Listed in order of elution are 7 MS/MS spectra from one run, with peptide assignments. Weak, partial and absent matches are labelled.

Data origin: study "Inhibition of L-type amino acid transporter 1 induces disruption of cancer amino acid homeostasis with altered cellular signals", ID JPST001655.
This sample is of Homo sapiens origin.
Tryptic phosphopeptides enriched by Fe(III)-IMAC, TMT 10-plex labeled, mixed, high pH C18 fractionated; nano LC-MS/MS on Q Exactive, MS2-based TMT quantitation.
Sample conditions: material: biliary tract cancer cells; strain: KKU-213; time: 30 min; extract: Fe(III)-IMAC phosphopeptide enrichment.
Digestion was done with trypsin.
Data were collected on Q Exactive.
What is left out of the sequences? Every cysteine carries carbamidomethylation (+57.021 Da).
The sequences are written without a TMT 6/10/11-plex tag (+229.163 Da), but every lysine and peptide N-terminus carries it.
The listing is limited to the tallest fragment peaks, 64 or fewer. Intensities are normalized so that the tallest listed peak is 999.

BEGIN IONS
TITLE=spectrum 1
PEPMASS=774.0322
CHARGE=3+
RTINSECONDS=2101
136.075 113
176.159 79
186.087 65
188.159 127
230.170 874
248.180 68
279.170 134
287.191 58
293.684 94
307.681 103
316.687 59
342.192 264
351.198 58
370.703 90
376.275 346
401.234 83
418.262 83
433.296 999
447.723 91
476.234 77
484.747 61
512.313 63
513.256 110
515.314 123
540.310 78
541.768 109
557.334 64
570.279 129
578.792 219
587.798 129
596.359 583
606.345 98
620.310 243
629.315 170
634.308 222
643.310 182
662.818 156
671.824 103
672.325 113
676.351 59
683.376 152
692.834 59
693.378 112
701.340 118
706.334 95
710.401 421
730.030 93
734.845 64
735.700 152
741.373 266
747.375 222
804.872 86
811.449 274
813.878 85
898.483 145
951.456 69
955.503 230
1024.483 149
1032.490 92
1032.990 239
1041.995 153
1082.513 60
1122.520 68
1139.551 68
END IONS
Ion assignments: immonium Y = 136.075, int GQ = 186.087, intact tag = 230.170, b(3)²⁺ = 279.170, b(1) = 287.191, b(4)²⁺ = 307.681, b(5)-H3PO4²⁺ = 342.192, b(6)-H3PO4²⁺ = 370.703, y(1) = 376.275, b(2) = 401.234, y(2) = 433.296, b(10)-H3PO4²⁺ = 484.747, b(11)-H3PO4²⁺ = 513.256, b(3)-NH3 = 540.310, b(12)-H3PO4²⁺ = 541.768, b(3) = 557.334, b(13)-H3PO4²⁺ = 570.279, y(3) = 596.359, b(14)-H3PO4²⁺ = 634.308, b(15)-H3PO4²⁺ = 662.818, b(5)-H3PO4 = 683.376, y(4)-NH3 = 693.378, b(16)-H3PO4²⁺ = 706.334, y(4) = 710.401, prec-H3PO4³⁺ = 741.373, y(17)-H3PO4²⁺ = 804.872, y(5) = 811.449, b(18)-H3PO4²⁺ = 813.878, y(6) = 898.483, y(7) = 955.503, b(13)-H3PO4 = 1139.551
Likeliest peptide: GNRGS[+79.9663]GGGGGGGGQGSTNYGK
P(correct): 99%
Close rivals: nothing close
Chemical formula: C84[13C]8H149N30[15N]2O36P
Monoisotopic mass: 2319.0759 Da
Species: Homo sapiens

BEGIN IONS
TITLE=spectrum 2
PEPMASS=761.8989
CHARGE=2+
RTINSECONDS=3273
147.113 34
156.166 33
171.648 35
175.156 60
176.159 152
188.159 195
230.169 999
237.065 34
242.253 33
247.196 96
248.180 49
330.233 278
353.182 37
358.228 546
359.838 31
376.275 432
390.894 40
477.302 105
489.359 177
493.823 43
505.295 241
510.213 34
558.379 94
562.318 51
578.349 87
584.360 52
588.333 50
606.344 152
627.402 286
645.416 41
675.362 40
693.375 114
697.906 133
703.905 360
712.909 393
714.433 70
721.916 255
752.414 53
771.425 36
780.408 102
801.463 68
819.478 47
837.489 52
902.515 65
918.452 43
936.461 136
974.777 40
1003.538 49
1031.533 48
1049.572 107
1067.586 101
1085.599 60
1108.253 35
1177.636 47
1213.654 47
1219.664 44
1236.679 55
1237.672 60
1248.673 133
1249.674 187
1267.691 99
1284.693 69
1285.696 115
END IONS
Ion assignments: intact tag = 230.169, a(1) = 330.233, b(1) = 358.228, y(1) = 376.275, a(2) = 477.302, y(2) = 489.359, b(2) = 505.295, y(3)-H3PO4 = 558.379, a(3) = 578.349, b(3)-H2O = 588.333, b(3) = 606.344, y(4)-H3PO4 = 645.416, b(4)-H2O = 675.362, b(4) = 693.375, prec-H3PO4²⁺ = 712.909, a(5) = 752.414, b(5) = 780.408, y(6)-H3PO4 = 819.478, b(7)-H3PO4 = 936.461, y(8)-H3PO4 = 1067.586
Likeliest peptide: QFTSSSS[+79.9663]IK
P(correct): 85%
Close rivals: QFTSSS[+79.9663]SIK (15%)
Chemical formula: C58[13C]8H110N13[15N]2O23P
Monoisotopic mass: 1521.7846 Da
Species: Homo sapiens

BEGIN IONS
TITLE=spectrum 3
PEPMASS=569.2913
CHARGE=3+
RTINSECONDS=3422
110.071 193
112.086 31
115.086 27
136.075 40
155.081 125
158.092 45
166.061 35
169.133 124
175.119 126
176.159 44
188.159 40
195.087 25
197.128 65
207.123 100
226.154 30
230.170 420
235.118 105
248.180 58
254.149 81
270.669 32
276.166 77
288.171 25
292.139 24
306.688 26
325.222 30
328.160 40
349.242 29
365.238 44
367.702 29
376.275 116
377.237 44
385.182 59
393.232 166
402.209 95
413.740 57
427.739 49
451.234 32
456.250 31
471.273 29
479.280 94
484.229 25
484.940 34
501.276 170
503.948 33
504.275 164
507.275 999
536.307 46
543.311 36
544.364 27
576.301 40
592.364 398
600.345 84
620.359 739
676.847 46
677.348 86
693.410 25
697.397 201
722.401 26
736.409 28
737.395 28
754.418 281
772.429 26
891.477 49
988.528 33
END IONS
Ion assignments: immonium H = 110.071, immonium R-NH3 = 112.086, immonium Y = 136.075, int GP = 155.081, y(1)-NH3 = 158.092, int PV-CO = 169.133, y(1) = 175.119, int HG = 195.087, int PV = 197.128, int PH-CO = 207.123, intact tag = 230.170, int PH = 235.118, int GPV = 254.149, y(2) = 276.166, int PHG = 292.139, a(1) = 365.238, b(1) = 393.232, y(4)-H3PO4 = 402.209, b(5)²⁺ = 427.739, b(6)²⁺ = 456.250, a(2) = 479.280, y(5)-H3PO4 = 501.276, b(2) = 507.275, a(3) = 592.364, y(6)-H3PO4 = 600.345, b(3) = 620.359, y(7)-H3PO4 = 697.397, y(8)-H3PO4 = 754.418, y(9)-H3PO4 = 891.477, y(10)-H3PO4 = 988.528
Likeliest peptide: YNIPHGPVVGS[+79.9663]TR
P(correct): 95%
Close rivals: YNIPHGPVVGST[+79.9663]R (5%)
Chemical formula: C70[13C]4H118N20[15N]O23P
Monoisotopic mass: 1704.8552 Da
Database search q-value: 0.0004
Species: Homo sapiens

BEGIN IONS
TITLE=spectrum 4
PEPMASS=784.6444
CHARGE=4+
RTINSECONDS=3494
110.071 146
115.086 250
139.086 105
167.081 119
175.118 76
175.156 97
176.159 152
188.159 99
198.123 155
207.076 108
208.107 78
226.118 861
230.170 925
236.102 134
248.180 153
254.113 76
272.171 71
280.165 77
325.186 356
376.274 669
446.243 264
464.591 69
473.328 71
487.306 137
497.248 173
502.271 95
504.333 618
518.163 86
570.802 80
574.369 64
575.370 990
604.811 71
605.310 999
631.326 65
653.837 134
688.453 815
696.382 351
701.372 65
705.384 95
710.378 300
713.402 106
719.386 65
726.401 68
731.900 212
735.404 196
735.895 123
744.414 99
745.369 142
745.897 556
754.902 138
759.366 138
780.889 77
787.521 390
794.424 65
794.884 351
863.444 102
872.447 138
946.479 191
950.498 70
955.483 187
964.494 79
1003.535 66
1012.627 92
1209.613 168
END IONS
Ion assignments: immonium H = 110.071, int PQ-CO = 198.123, int PQ = 226.118, intact tag = 230.170, int PQV = 325.186, y(1) = 376.274, b(2) = 446.243, y(2)-NH3 = 487.306, b(7)²⁺ = 502.271, y(2) = 504.333, b(8)²⁺ = 570.802, y(3) = 575.370, b(9)-H3PO4²⁺ = 605.310, b(10)-H3PO4²⁺ = 653.837, y(4) = 688.453, b(11)-H3PO4²⁺ = 710.378, b(12)-H3PO4²⁺ = 745.897, b(11)²⁺ = 759.366, y(5) = 787.521, b(13)-H3PO4²⁺ = 794.424, b(12)²⁺ = 794.884, b(7) = 1003.535, y(7) = 1012.627, b(9)-H3PO4 = 1209.613
Likeliest peptide: TDSQSVRHS[+79.9663]PIAPSS[+79.9663]PSPQVLAQK
P(correct): 55%
Close rivals: TDSQSVRHS[+79.9663]PIAPSSPS[+79.9663]PQVLAQK (35%); TDSQSVRHS[+79.9663]PIAPS[+79.9663]SPSPQVLAQK (10%)
Species: Homo sapiens

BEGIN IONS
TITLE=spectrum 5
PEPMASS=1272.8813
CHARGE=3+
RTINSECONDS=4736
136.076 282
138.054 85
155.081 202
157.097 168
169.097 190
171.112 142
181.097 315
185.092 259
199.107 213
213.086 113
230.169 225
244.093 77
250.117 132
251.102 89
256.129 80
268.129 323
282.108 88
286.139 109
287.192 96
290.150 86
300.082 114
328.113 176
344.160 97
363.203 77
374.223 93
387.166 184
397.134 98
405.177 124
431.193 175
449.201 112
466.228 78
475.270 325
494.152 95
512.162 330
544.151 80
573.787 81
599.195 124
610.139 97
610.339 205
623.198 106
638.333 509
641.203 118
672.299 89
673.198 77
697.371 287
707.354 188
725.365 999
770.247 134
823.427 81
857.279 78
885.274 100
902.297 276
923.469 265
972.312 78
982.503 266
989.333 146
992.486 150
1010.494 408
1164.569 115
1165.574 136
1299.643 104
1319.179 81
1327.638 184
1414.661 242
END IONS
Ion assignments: immonium Y = 136.076, intact tag = 230.169, y(2)-H2O = 244.093, int SPA = 256.129, int SPT-H2O = 268.129, int SPT = 286.139, b(1) = 287.192, int PDD = 328.113, b(2) = 374.223, int SPGY = 405.177, int TYSP = 449.201, b(3) = 475.270, int PDDS[+79.9663]D = 610.139, a(4) = 610.339, b(4) = 638.333, a(5) = 697.371, b(5)-H2O = 707.354, b(5) = 725.365, y(8)-H3PO4 = 902.297, b(7) = 923.469, a(8) = 982.503, y(9)-H3PO4 = 989.333, b(8)-H2O = 992.486, b(8) = 1010.494, b(10) = 1164.569, b(10)+i = 1165.574, a(11) = 1299.643, b(11) = 1327.638, b(12) = 1414.661
Likeliest peptide: GSTYSPTSPGYSPTSPTYSLTSPAISPDDS[+79.9663]DEEN
P(correct): 40%
Close rivals: GSTYSPTSPGYSPTSPTYSLTSPAIS[+79.9663]PDDSDEEN (35%); GSTYSPTSPGYSPTSPTYSLTS[+79.9663]PAISPDDSDEEN (5%)

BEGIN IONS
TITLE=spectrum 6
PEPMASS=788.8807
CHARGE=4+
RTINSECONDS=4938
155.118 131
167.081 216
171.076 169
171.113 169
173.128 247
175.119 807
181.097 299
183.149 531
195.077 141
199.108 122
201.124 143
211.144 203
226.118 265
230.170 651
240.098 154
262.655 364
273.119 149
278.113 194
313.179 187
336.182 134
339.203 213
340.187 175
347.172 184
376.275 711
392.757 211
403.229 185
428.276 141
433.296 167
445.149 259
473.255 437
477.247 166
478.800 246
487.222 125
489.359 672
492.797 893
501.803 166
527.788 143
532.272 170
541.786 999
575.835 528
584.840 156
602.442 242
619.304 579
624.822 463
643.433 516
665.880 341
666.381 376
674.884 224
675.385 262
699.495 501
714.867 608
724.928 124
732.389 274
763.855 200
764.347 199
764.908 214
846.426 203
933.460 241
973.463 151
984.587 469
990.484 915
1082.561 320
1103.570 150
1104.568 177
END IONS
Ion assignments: y(1) = 175.119, intact tag = 230.170, y(2)-NH3 = 273.119, b(3)-H3PO4²⁺ = 392.757, y(3) = 403.229, b(4)-H3PO4²⁺ = 428.276, b(5)-H3PO4²⁺ = 492.797, y(4) = 532.272, b(5)²⁺ = 541.786, y(5) = 619.304, b(7)-H3PO4²⁺ = 624.822, y(6) = 732.389, b(9)-H2O²⁺ = 763.855, b(9)-NH3²⁺ = 764.347, y(7) = 846.426, y(8) = 933.460, y(9)-NH3 = 973.463, b(5)-H3PO4 = 984.587, y(9) = 990.484, b(5) = 1082.561, y(10) = 1103.570, y(10)+i = 1104.568
Likeliest peptide: QKS[+79.9663]AEPS[+79.9663]PTVMSTSLGSNLSELDR
P(correct): 55%
Close rivals: QKS[+79.9663]AEPSPT[+79.9663]VMSTSLGSNLSELDR (15%); QKS[+79.9663]AEPSPTVMS[+79.9663]TSLGSNLSELDR (10%); QKS[+79.9663]AEPSPTVMSTS[+79.9663]LGSNLSELDR (5%)
Species: Homo sapiens

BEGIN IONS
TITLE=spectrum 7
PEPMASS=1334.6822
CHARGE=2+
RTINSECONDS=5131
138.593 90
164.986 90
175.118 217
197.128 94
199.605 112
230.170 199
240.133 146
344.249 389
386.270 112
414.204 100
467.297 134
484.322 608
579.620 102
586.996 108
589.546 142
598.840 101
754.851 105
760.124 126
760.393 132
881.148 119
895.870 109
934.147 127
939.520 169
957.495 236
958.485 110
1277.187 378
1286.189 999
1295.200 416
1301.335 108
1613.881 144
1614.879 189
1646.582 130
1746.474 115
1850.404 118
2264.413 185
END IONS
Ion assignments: y(1) = 175.118, intact tag = 230.170, int PAA = 240.133, b(1) = 386.270, y(4)-NH3 = 467.297, y(4) = 484.322, y(9) = 939.520, b(8)-H3PO4 = 957.495, y(15) = 1613.881, y(15)+i = 1614.879
Likeliest peptide: RGS[+79.9663]SGSVDETLFALPAASEPVIR
P(correct): 20%
Close rivals: RGSSGS[+79.9663]VDETLFALPAASEPVIR (20%); RGSS[+79.9663]GSVDETLFALPAASEPVIR (20%)